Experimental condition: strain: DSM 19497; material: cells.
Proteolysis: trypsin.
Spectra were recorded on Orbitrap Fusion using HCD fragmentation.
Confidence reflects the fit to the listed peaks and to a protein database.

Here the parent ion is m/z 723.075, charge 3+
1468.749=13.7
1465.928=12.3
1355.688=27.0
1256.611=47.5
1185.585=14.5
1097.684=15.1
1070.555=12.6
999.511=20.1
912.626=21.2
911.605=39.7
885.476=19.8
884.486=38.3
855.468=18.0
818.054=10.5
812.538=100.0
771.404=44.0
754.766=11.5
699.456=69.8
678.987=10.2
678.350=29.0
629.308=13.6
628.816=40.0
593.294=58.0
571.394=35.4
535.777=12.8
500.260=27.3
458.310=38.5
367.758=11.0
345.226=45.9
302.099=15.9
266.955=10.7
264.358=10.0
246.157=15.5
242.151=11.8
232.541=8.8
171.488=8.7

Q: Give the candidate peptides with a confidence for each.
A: DLRGESLLDADAVLQLLVAR
How sure: 99%
Next best: none found

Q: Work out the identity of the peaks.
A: 242.151 (int(LQ)), 246.157 (y2), 302.099 (int(DAD)), 345.226 (y3), 458.310 (y4), 500.260 (b9(2+)), 535.777 (b10(2+)), 571.394 (y5), 593.294 (b11(2+)), 628.816 (b12(2+)), 678.350 (b13(2+)), 699.456 (y6), 771.404 (b7), 812.538 (y7), 855.468 (b16(2+)), 884.486 (b8), 911.605 (y8), 999.511 (b9), 1070.555 (b10), 1097.684 (y10), 1185.585 (b11), 1256.611 (b12), 1355.688 (b13), 1468.749 (b14)